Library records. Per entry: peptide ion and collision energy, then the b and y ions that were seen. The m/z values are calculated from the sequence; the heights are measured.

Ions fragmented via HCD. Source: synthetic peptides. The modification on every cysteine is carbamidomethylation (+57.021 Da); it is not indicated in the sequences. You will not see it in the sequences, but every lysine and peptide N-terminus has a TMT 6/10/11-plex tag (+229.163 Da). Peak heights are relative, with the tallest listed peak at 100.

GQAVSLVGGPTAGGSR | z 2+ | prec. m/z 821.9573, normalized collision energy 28
175.1190, int 34 "y1"
287.1917, int 31 "b1"
319.1725, int 7 "y3"
376.1939, int 19 "y4"
415.2502, int 63 "b2"
447.2310, int 14 "y5"
486.2874, int 81 "b3"
585.3558, int 100 "b4"
645.3315, int 16 "y7"
672.3878, int 47 "b5"
702.3529, int 27 "y8"
759.3744, int 90 "y9"
785.4719, int 65 "b6"
858.4428, int 51 "y10"
884.5403, int 94 "b7"
941.5618, int 31 "b8"
971.5269, int 25 "y11"
998.5832, int 31 "b9"
1058.5588, int 67 "y12"
1157.6273, int 27 "y13"
1228.6644, int 28 "y14"
1267.7208, int 8 "b12"
1356.7230, int 9 "y15"
1468.7958, int 10 "b15"

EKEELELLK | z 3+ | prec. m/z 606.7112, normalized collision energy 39
358.7390, int 5 "b2++"
359.2128, int 11 "b1"
376.2757, int 45 "y1"
423.2603, int 25 "b3++"
487.7816, int 65 "b4++"
489.3598, int 38 "y2"
544.3236, int 29 "b5++"
602.4438, int 32 "y3"
608.8449, int 100 "b6++"
665.3870, int 42 "b7++"
716.4707, int 1 "b2"
721.9290, int 13 "b8++"
730.4604, int 12 "y8++"
731.4865, int 22 "y4"
844.5705, int 12 "y5"
973.6131, int 5 "y6"
974.5559, int 4 "b4"
1087.6399, int 2 "b5"
1102.6558, int 3 "y7"
1216.6825, int 4 "b6"
1329.7666, int 3 "b7"
1442.8507, int 1 "b8"

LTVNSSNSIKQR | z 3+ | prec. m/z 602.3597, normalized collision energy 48
175.1190, int 97 "y1"
303.1775, int 16 "y2"
330.7213, int 3 "y3++"
343.2543, int 89 "b1"
387.2634, int 7 "y4++"
430.7794, int 5 "y5++"
444.3019, int 100 "b2"
487.8009, int 2 "y6++"
531.3169, int 3 "y7++"
543.3704, int 44 "b3"
574.8329, int 3 "y8++"
631.8544, int 4 "y9++"
657.4133, int 32 "b4"
660.4354, int 6 "y3"
681.3885, int 2 "y10++"
731.9124, int 3 "y11++"
744.4453, int 9 "b5"
773.5195, int 3 "y4"
831.4774, int 5 "b6"
860.5515, int 3 "y5"
945.5203, int 5 "b7"
1032.5522, int 4 "b8"
1061.6265, int 4 "y7"
1145.6364, int 2 "b9"
1148.6584, int 6 "y8"
1262.7014, int 7 "y9"

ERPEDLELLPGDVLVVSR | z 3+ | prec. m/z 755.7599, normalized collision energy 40
175.1190, int 18 "y1"
258.1606, int 3 "b2++"
262.1510, int 6 "y2"
359.2128, int 3 "b1"
361.2194, int 9 "y3"
371.2083, int 9 "b4++"
428.7217, int 66 "b5++"
460.2878, int 13 "y4"
471.2744, int 7 "y9++"
485.2638, int 12 "b6++"
515.3139, int 6 "b2"
549.7851, int 100 "b7++"
573.3719, int 17 "y5"
606.3271, int 34 "b8++"
648.8797, int 5 "y12++"
662.8691, int 14 "b9++"
672.4403, int 37 "y6"
741.4092, int 3 "b4"
787.4672, int 9 "y7"
797.4197, int 12 "b12++"
844.4887, int 23 "y8"
846.9539, int 2 "b13++"
856.4362, int 18 "b5"
941.5414, int 66 "y9"
969.5203, int 4 "b6"
1054.6255, int 7 "y10"
1098.5629, int 29 "b7"
1167.7096, int 4 "y11"
1211.6470, int 10 "b8"
1296.7522, int 10 "y12"
1324.7310, int 4 "b9"
1409.8362, int 2 "y13"

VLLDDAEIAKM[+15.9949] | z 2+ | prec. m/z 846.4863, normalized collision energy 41
329.2386, int 100 "b1"
442.3227, int 75 "b2"
523.3112, int 4 "y2"
555.4067, int 29 "b3"
594.3483, int 5 "y3"
670.4337, int 53 "b4"
707.4323, int 2 "y4"
763.9633, int 10 "b10++"
785.4606, int 76 "b5"
856.4977, int 32 "b6"
907.5120, int 1 "y6"
985.5403, int 74 "b7"
1022.5389, int 1 "y7"
1098.6244, int 29 "b8"
1169.6615, int 21 "b9"

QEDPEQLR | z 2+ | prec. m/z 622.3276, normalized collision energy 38
175.1190, int 25 "y1"
288.2030, int 3 "y2"
358.2288, int 13 "b1"
416.2616, int 13 "y3"
487.2714, int 10 "b2"
602.2983, int 100 "b3"
642.3569, int 99 "y5"
828.3937, int 8 "b5"
956.4523, int 3 "b6"

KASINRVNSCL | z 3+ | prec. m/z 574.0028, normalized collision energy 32
132.1019, int 49 "y1"
292.1326, int 100 "y2"
294.2177, int 100 "b1++"
329.7362, int 81 "b2++"
373.2523, int 92 "b3++"
379.1646, int 24 "y3"
429.7943, int 68 "b4++"
486.8158, int 49 "b5++"
493.2075, int 11 "y4"
564.8663, int 30 "b6++"
587.4281, int 5 "b1"
614.4005, int 11 "b7++"
671.4220, int 32 "b8++"
714.9380, int 30 "b9++"
748.3770, int 5 "y6"
794.9533, int 22 "b10++"
862.4200, int 27 "y7"
975.5040, int 19 "y8"
1062.5360, int 22 "y9"
1133.5731, int 32 "y10"

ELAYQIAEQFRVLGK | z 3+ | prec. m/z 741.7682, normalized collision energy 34
359.2128, int 50 "b1"
433.2972, int 100 "y2"
538.8425, int 100 "y7++"
543.3340, int 50 "b3"
933.0460, int 50 "y14++"

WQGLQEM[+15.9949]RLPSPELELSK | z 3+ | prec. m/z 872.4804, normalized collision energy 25
376.2757, int 26 "y1"
416.2495, int 36 "b1"
463.3078, int 16 "y2"
522.8105, int 12 "y7++"
544.3081, int 22 "b2"
576.3918, int 26 "y3"
601.3296, int 7 "b3"
614.8530, int 18 "y9++"
637.8293, int 20 "b8++"
671.3950, int 7 "y10++"
694.3713, int 50 "b9++"
714.4136, int 11 "b4"
749.4456, int 11 "y11++"
786.4137, int 37 "b11++"
822.9633, int 100 "y12++"
842.4722, int 42 "b5"
899.4614, int 39 "b13++"
956.0034, int 17 "b14++"
971.5148, int 51 "b6"
1020.5247, int 30 "b15++"
1044.6139, int 22 "y7"
1077.0668, int 9 "b16++"
1100.5958, int 36 "y17++"
1120.5828, int 14 "b17++"